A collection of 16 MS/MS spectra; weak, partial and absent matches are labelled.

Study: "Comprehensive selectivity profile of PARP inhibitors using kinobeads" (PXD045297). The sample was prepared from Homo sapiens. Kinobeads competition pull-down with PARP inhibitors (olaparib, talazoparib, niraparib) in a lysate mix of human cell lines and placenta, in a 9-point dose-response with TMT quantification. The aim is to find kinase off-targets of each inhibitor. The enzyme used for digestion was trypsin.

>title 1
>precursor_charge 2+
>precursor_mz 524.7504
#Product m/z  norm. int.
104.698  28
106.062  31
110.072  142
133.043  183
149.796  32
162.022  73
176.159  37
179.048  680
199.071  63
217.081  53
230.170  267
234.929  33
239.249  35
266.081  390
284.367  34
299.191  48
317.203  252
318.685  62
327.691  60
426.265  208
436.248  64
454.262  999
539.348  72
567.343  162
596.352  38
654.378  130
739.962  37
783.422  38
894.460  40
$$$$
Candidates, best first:
- [TMT6plex]-SHLSESC[Carbamidomethyl], confident
Explained intensity: 89%; Precursor neutral mass: 1047.486 Da; Peptide ends: one end was not made by the enzyme
Peak identities:
  110.072 Imm-H
  133.043 Imm-C(cam)
  179.048 y1
  199.071 internal-SE-H2O
  217.081 internal-SE
  230.170 cleaved tag
  266.081 y2
  317.203 b1
  318.685 b4-H2O²⁺
  327.691 b4²⁺
  426.265 a2
  436.248 b2-H2O
  454.262 b2
  539.348 a3
  567.343 b3
  654.378 b4
  783.422 b5

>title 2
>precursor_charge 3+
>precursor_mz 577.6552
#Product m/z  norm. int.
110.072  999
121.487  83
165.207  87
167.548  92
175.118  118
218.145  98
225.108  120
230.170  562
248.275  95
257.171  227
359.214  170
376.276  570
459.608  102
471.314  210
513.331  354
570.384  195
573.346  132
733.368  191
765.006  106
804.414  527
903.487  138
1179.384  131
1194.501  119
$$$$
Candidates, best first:
- [TMT6plex]-ELTC[Carbamidomethyl]AVESVHK[TMT6plex], confident
Explained intensity: 68%; Precursor neutral mass: 1729.944 Da; Peptide ends: one end was not made by the enzyme
Peak identities:
  110.072 Imm-H
  230.170 cleaved tag
  257.171 y2²⁺
  359.214 b1
  376.276 y1
  513.331 y2
  573.346 b3
  804.414 b5
  903.487 b6

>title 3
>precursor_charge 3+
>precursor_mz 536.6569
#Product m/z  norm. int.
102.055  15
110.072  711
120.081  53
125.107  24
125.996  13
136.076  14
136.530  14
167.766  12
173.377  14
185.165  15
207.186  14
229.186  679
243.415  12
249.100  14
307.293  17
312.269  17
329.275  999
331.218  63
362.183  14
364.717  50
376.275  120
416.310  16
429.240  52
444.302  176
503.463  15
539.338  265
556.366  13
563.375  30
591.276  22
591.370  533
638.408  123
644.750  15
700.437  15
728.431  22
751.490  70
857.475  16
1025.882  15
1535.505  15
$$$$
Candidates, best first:
- [TMT6plex]-TIFHELVYK[TMT6plex], confident
Explained intensity: 55%; Precursor neutral mass: 1606.949 Da; Peptide ends: one end was not made by the enzyme
Peak identities:
  102.055 Imm-E
  110.072 Imm-H
  120.081 Imm-F
  136.076 Imm-Y
  331.218 b1
  364.717 b4²⁺
  376.275 y1
  416.310 a2
  429.240 b5²⁺
  444.302 b2
  539.338 y2
  563.375 a3
  591.370 b3
  638.408 y3
  700.437 a4
  728.431 b4
  751.490 y4
  857.475 b5

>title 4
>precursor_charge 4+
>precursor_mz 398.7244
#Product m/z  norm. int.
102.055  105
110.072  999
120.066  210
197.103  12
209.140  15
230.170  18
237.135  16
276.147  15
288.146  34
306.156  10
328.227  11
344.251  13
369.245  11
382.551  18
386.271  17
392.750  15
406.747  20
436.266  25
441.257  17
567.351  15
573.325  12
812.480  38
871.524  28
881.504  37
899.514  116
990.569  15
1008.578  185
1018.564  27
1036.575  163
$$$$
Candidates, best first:
- [TMT6plex]-RPTVESHHVSIT, leaning
Precursor neutral mass: 1590.868 Da
Peak identities:
  102.055 y1-H2O
  110.072 Imm-H
  120.066 y1
  209.140 internal-HV-CO
  230.170 cleaved tag
  237.135 internal-HV
  386.271 b1
  406.747 b5²⁺
  441.257 b6-H2O²⁺
  567.351 b3-NH3
  812.480 b5
  871.524 a6
  881.504 b6-H2O
  899.514 b6
  1008.578 a7
  1018.564 b7-H2O
  1036.575 b7

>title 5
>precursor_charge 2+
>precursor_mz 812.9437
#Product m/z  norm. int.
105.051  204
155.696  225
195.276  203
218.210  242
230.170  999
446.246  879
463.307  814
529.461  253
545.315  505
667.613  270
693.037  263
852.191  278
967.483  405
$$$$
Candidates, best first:
- [TMT6plex]-SEVLSQSSDSK[TMT6plex], fairly confident
Explained intensity: 65%; Precursor neutral mass: 1623.873 Da
Peak identities:
  230.170 cleaved tag
  446.246 b2
  463.307 y2
  545.315 b3
  967.483 y7

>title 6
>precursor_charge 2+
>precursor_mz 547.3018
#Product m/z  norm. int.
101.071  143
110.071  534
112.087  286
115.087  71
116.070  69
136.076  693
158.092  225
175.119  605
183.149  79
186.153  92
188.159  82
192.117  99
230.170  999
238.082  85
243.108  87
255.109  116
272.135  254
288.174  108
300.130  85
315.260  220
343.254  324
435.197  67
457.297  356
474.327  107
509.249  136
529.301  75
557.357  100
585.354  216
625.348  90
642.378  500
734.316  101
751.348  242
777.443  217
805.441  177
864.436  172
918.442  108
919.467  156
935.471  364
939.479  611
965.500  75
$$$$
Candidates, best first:
- [TMT6plex]-LNQGYNR, confident
Explained intensity: 67%; Precursor neutral mass: 1092.589 Da; Peptide ends: one end was not made by the enzyme
Peak identities:
  101.071 Imm-Q
  112.087 Imm-R-NH3
  136.076 Imm-Y
  158.092 y1-NH3
  175.119 y1
  230.170 cleaved tag
  243.108 internal-NQ
  272.135 y2-NH3
  300.130 internal-NQG
  315.260 a1
  343.254 b1
  435.197 y3-NH3
  457.297 b2
  509.249 y4
  557.357 a3
  585.354 b3
  625.348 b4-NH3
  642.378 b4
  734.316 y6-NH3
  751.348 y6
  777.443 a5
  805.441 b5

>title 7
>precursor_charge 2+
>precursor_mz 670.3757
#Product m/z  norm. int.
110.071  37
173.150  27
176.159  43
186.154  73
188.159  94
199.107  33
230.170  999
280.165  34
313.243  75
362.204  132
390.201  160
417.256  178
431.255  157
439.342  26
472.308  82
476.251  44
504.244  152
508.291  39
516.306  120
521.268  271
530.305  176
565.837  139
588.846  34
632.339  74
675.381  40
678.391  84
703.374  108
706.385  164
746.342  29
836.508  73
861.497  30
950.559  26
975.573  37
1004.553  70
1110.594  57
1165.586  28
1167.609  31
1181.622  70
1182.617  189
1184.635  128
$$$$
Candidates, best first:
- [TMT6plex]-C[Carbamidomethyl]NK[TMT6plex]PTVY, fairly confident
Explained intensity: 41%; Precursor neutral mass: 1338.737 Da; Peptide ends: one end was not made by the enzyme
Peak identities:
  230.170 cleaved tag
  362.204 a1
  390.201 b1
  476.251 a2
  504.244 b2
  530.305 b5²⁺
  836.508 y5
  861.497 b3
  950.559 y6

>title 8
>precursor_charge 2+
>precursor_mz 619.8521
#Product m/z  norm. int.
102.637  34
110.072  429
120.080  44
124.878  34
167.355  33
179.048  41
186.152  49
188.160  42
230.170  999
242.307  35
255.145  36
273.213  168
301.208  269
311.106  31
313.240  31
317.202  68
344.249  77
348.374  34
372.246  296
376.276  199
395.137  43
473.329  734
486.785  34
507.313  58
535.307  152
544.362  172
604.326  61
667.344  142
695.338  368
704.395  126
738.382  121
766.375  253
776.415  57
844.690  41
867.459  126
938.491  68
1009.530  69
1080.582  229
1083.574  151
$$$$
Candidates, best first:
- [TMT6plex]-AAYC[Carbamidomethyl]APK[TMT6plex], confident
Explained intensity: 73%; Precursor neutral mass: 1237.690 Da; Peptide ends: one end was not made by the enzyme
Peak identities:
  230.170 cleaved tag
  273.213 a1
  301.208 b1
  344.249 a2
  372.246 b2
  376.276 y1
  395.137 internal-AYC[Carbamidomethyl]
  473.329 y2
  507.313 a3
  535.307 b3
  544.362 y3
  667.344 a4
  695.338 b4
  704.395 y4
  738.382 a5
  766.375 b5
  867.459 y5
  938.491 y6

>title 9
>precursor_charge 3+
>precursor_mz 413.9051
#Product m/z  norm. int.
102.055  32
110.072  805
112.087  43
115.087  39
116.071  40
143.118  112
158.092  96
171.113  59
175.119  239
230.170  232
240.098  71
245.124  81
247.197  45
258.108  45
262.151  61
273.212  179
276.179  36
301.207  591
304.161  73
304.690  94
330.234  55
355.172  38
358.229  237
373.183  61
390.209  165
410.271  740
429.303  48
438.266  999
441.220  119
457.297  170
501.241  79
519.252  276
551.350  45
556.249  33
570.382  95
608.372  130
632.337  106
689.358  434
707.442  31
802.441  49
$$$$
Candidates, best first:
- [TMT6plex]-AHLGIEQSR, confident
Explained intensity: 85%; Precursor neutral mass: 1238.693 Da; Peptide ends: one end was not made by the enzyme
Peak identities:
  102.055 Imm-E
  110.072 Imm-H
  112.087 Imm-R-NH3
  143.118 internal-LG-CO
  158.092 y1-NH3
  171.113 internal-LG
  175.119 y1
  230.170 cleaved tag
  240.098 internal-EQ-H2O
  245.124 y2-NH3
  258.108 internal-EQ
  262.151 y2
  273.212 a1
  276.179 b3²⁺
  301.207 b1
  304.690 b4²⁺
  373.183 y3-NH3
  390.209 y3
  410.271 a2
  438.266 b2
  501.241 y4-H2O
  519.252 y4
  551.350 b3
  608.372 b4
  632.337 y5
  689.358 y6
  802.441 y7

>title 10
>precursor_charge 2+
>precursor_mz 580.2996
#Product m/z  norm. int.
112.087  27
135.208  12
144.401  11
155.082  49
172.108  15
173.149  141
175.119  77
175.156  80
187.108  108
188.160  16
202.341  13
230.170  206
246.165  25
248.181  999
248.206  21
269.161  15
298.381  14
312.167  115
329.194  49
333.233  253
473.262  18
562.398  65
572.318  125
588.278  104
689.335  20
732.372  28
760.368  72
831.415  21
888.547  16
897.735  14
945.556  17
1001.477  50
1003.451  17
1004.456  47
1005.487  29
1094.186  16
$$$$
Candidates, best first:
- [TMT6plex]-GGEDTAAPGR, confident
Explained intensity: 30%; Precursor neutral mass: 1158.585 Da; Peptide ends: one end was not made by the enzyme
Peak identities:
  112.087 Imm-R-NH3
  175.119 y1
  230.170 cleaved tag
  312.167 y3-NH3
  329.194 y3
  473.262 b3
  572.318 y6
  588.278 b4
  689.335 b5
  732.372 a6
  760.368 b6
  831.415 b7

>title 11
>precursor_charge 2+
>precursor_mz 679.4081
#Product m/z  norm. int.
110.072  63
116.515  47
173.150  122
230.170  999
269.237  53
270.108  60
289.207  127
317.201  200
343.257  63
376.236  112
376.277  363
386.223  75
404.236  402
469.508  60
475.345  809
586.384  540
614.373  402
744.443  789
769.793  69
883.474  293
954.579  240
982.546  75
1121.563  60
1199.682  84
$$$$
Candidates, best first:
- [TMT6plex]-SSPLPGDVK[TMT6plex], confident
Explained intensity: 81%; Precursor neutral mass: 1356.802 Da; Peptide ends: one end was not made by the enzyme
Peak identities:
  230.170 cleaved tag
  270.108 internal-PGD
  289.207 a1
  317.201 b1
  376.236 a2
  376.277 y1
  386.223 b2-H2O
  404.236 b2
  475.345 y2
  614.373 b4
  744.443 y5
  883.474 b7
  954.579 y7
  982.546 b8

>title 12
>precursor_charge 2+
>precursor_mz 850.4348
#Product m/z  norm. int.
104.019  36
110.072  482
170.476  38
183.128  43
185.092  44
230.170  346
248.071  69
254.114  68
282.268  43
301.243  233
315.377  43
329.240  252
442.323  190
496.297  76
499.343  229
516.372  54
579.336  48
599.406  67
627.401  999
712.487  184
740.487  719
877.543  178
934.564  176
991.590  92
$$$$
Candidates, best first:
- [TMT6plex]-VLGQLHGGPSSC[Carbamidomethyl]SAT, confident
Explained intensity: 93%; Precursor neutral mass: 1698.855 Da; Peptide ends: one end was not made by the enzyme
Peak identities:
  110.072 Imm-H
  185.092 internal-PS
  230.170 cleaved tag
  248.071 internal-SC[Carbamidomethyl]
  301.243 a1
  329.240 b1
  442.323 b2
  496.297 b8²⁺
  499.343 b3
  579.336 b10-H2O²⁺
  599.406 a4
  627.401 b4
  712.487 a5
  740.487 b5
  877.543 b6
  934.564 b7
  991.590 b8

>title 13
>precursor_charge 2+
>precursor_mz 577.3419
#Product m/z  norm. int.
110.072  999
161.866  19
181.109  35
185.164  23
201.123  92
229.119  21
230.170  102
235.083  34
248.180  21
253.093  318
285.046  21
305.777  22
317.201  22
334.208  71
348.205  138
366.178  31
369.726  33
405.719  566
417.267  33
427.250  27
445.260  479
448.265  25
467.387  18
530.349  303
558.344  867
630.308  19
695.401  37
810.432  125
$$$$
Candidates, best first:
- [TMT6plex]-SQIHDIVL, fairly confident
Explained intensity: 92%; Precursor neutral mass: 1152.669 Da; Peptide ends: one end was not made by the enzyme
Peak identities:
  110.072 Imm-H
  201.123 internal-DI-CO
  229.119 internal-DI
  230.170 cleaved tag
  253.093 internal-HD
  317.201 b1
  348.205 b4²⁺
  366.178 internal-IHD
  405.719 b5²⁺
  417.267 a2
  427.250 b2-H2O
  445.260 b2
  530.349 a3
  558.344 b3
  695.401 b4
  810.432 b5

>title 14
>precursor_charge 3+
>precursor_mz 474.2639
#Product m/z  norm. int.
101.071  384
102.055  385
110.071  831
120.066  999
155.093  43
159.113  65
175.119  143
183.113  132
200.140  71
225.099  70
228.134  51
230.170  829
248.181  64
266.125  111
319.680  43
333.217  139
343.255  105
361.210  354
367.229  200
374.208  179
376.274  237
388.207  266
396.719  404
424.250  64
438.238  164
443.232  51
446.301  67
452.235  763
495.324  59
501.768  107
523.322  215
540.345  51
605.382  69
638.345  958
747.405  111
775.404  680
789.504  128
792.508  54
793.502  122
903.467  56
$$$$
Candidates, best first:
- [TMT6plex]-HGVDHQVISVT, confident
Explained intensity: 74%; Precursor neutral mass: 1419.770 Da; Peptide ends: one end was not made by the enzyme
Peak identities:
  101.071 Imm-Q
  102.055 y1-H2O
  110.071 Imm-H
  120.066 y1
  200.140 internal-QV-CO
  228.134 internal-QV
  230.170 cleaved tag
  266.125 internal-HQ
  319.680 b4²⁺
  367.229 b1
  388.207 b5²⁺
  424.250 b2
  443.232 b6-H2O²⁺
  452.235 b6²⁺
  495.324 a3
  501.768 b7²⁺
  523.322 b3
  638.345 b4
  747.405 a5
  775.404 b5
  903.467 b6

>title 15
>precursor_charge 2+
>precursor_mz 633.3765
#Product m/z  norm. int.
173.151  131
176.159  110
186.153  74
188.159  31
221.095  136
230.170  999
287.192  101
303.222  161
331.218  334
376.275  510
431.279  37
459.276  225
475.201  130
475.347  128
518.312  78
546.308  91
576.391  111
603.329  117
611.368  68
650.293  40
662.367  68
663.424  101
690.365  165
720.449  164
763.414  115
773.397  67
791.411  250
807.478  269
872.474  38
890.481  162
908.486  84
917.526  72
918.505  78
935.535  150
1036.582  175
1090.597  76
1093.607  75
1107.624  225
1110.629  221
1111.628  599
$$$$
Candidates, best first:
- [TMT6plex]-TQSGSTVK[TMT6plex], confident
Explained intensity: 66%; Precursor neutral mass: 1264.738 Da; Peptide ends: one end was not made by the enzyme
Peak identities:
  230.170 cleaved tag
  303.222 a1
  331.218 b1
  376.275 y1
  431.279 a2
  459.276 b2
  475.347 y2
  518.312 a3
  546.308 b3
  576.391 y3
  603.329 b4
  662.367 a5
  663.424 y4
  690.365 b5
  720.449 y5
  763.414 a6
  773.397 b6-H2O
  791.411 b6
  807.478 y6
  872.474 b7-H2O
  890.481 b7
  917.526 y7-H2O
  918.505 y7-NH3
  935.535 y7

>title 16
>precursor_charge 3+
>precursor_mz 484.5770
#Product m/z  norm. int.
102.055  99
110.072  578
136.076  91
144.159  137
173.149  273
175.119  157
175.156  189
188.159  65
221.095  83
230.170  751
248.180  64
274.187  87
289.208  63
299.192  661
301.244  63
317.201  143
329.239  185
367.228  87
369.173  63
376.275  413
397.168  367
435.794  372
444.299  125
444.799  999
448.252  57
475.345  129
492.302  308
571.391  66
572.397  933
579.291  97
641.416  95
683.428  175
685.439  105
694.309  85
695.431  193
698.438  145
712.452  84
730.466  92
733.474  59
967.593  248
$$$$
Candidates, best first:
- [TMT6plex]-VYHEDMTATR, fairly confident
Explained intensity: 27%; Precursor neutral mass: 1450.709 Da; Peptide ends: one end was not made by the enzyme
Peak identities:
  102.055 Imm-E
  110.072 Imm-H
  136.076 Imm-Y
  175.119 y1
  230.170 cleaved tag
  301.244 a1
  329.239 b1
  448.252 y4
  492.302 b2
  579.291 y5